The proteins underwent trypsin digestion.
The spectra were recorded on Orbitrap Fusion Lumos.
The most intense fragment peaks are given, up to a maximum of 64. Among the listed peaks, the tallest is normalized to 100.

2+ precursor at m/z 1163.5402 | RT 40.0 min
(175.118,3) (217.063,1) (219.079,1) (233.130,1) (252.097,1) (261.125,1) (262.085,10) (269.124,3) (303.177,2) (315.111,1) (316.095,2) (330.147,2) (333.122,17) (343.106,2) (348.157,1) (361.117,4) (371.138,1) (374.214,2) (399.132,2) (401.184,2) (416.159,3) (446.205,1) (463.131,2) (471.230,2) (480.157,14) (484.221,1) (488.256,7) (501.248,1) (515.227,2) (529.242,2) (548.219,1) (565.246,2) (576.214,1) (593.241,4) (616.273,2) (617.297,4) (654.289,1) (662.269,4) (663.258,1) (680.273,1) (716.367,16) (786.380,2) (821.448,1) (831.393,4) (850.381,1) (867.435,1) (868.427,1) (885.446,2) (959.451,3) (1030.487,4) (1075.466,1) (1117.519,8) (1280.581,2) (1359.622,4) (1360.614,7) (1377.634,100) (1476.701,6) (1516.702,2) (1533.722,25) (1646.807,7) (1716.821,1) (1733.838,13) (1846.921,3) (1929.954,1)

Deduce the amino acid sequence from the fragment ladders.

The precursor appears at m/z 1163.5402 with charge 2+; its neutral mass is 2325.066 Da.

The y series goes from the C-terminus, and its starting value is water plus a proton (19.018):
y1 175.118: +156.100 = R
y2 303.177: +128.059 = Q
y3 374.214: +71.037 = A
y4 488.256: +114.042 = N
y5 617.297: +129.041 = E
y6 716.367: +99.070 = V
y7 831.393: +115.026 = D
y8 959.451: +128.058 = Q
y9 1030.487: +71.036 = A
y10 1117.519: +87.032 = S
y11 1280.581: +163.062 = Y
y12 1377.634: +97.053 = P
y13 1476.701: +99.067 = V
y14 1533.722: +57.021 = G
y15 1646.807: +113.085 = L/I
y16 1733.838: +87.031 = S
y17 1846.921: +113.083 = L/I
Beyond the last y ion, up to the whole peptide (MH+): 479.15 = residues left unassigned

The b series is read from the N-terminus and starts from a proton (1.007):
b2 262.085: +261.078 = a gap that may be C(+57.02) + T, or M(+15.99) + N (this step gives no order)
b3 333.122: +71.037 = A
b4 480.157: +147.035 = M(+15.99)
b5 593.241: +113.084 = L/I
b6 680.273: +87.032 = S
b8 850.381: +170.108 = a gap that may be A + V, or G + L/I (this step gives no order)

Together the steps give {261.078}AM[Oxidation]LSLGVPYSAQDVENAQR, with each open stretch written as its mass. Mass does not tell L from I, so L stands for either.

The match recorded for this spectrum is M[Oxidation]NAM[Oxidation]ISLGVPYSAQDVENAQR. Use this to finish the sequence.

M[Oxidation]N accounts for the 261.078 gap (calc. 261.078).
Total: 2325.073 Da calculated, 2325.066 Da from the precursor.

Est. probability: 0.99
Fragment annotation:
175.118: y1
303.177: y2
374.214: y3
488.256: y4
617.297: y5
716.367: y6
831.393: y7
959.451: y8
1030.487: y9
1117.519: y10
1280.581: y11
1377.634: y12
1476.701: y13
1533.722: y14
1646.807: y15
1733.838: y16
1846.921: y17
262.085: b2
333.122: b3
480.157: b4
593.241: b5
680.273: b6
850.381: b8
471.230: y4-NH3
1359.622: y12-H2O
1360.614: y12-NH3
1516.702: y14-NH3
1716.821: y16-NH3
1929.954: y18-CH4SO
269.124: b3-CH4SO
315.111: b3-H2O
316.095: b3-NH3
416.159: b4-CH4SO
463.131: b4-NH3
529.242: b5-CH4SO
576.214: b5-NH3
616.273: b6-CH4SO
786.380: b8-CH4SO
885.446: b9-CH4SO
565.246: a5
219.079: internal AM[Oxidation]
233.130: internal M[Oxidation]I-CO
261.125: internal M[Oxidation]I
330.147: internal M[Oxidation]IS-H2O
348.157: internal M[Oxidation]IS
446.205: internal NAM[Oxidation]I